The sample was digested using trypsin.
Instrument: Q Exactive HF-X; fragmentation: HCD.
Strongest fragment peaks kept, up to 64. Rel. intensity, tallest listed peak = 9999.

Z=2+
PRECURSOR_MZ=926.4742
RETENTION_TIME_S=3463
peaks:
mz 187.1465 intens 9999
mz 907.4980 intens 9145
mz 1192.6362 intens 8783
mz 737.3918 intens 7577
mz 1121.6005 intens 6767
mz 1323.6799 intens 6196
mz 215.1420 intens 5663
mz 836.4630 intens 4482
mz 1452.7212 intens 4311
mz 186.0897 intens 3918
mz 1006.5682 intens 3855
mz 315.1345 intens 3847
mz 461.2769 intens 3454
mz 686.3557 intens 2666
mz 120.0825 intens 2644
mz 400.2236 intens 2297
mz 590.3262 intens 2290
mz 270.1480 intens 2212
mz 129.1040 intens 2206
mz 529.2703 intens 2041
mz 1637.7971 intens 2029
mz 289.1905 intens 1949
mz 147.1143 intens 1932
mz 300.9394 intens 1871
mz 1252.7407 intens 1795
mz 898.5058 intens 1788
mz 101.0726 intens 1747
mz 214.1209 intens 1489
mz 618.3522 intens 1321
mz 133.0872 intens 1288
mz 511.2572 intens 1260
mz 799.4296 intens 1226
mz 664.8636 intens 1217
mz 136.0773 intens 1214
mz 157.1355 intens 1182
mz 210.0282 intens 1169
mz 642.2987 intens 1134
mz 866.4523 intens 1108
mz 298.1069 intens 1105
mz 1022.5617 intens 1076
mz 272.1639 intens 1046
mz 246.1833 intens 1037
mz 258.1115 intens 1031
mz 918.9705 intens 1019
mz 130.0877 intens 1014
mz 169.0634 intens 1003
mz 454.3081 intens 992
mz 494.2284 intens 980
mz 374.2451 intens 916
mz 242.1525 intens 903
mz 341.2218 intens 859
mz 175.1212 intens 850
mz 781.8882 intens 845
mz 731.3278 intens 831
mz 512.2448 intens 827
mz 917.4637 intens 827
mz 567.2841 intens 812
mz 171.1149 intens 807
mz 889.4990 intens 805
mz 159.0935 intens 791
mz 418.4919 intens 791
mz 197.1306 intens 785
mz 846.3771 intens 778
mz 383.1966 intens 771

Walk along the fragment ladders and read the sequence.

Precursor m/z = 926.4742, charge = 2+, neutral mass = 1850.934 Da.

Take water plus a proton (19.018) as the start and read the y series from the C-terminus:
y1 147.1143: +128.0965 = K
y2 246.1833: +99.0690 = V
y3 374.2451: +128.0618 = Q
y4 461.2769: +87.0318 = S
y5 590.3262: +129.0493 = E
y6 737.3918: +147.0656 = F
y7 836.4630: +99.0712 = V
y8 907.4980: +71.0350 = A
y9 1006.5682: +99.0702 = V
y10 1121.6005: +115.0323 = D
y11 1192.6362: +71.0357 = A
y12 1323.6799: +131.0437 = M
y13 1452.7212: +129.0413 = E
y15 1637.7971: +185.0759 = a gap consistent with A + N, or G + Q
How far from the last y ion to MH+? 214.14 = a gap consistent with L/I + T

b fragments, read from the N-terminus, starting with one proton (1.007):
b2 215.1420: +214.1347 = a gap consistent with L/I + T
b3 272.1639: +57.0219 = G
b4 400.2236: +128.0597 = Q
b5 529.2703: +129.0467 = E
b ion 846.3771: +317.1068 = a gap consistent with M + W

What the steps support is {214.1347}GQEMADVAVFESQVK; they leave the rest open.

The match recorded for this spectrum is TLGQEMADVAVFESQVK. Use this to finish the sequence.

214.1347 = TL (calculated 214.132)
Whole peptide: calculated 1850.908 Da, measured 1850.934.

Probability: 0.99
What each peak is:
- 101.07: imm(Q)
- 120.08: imm(F)
- 129.10: y1-H2O+
- 130.09: y1-NH3+
- 147.11: y1+
- 171.11: internal LG
- 186.09: internal GQ
- 187.15: a2+
- 197.13: b2-H2O+
- 215.14: b2+
- 246.18: y2+
- 258.11: internal QE
- 272.16: b3+
- 315.13: internal GQE
- 374.25: y3+
- 383.20: b4-NH3+
- 400.22: b4+
- 461.28: y4+
- 511.26: b5-H2O+
- 512.24: b5-NH3+
- 529.27: b5+
- 590.33: y5+
- 642.30: b6-H2O+
- 737.39: y6+
- 781.89: y14-H2O++
- 836.46: y7+
- 846.38: b8+
- 889.50: y8-H2O+
- 907.50: y8+
- 917.46: p-H2O++
- 1006.57: y9+
- 1121.60: y10+
- 1192.64: y11+
- 1323.68: y12+
- 1452.72: y13+
- 1637.80: y15+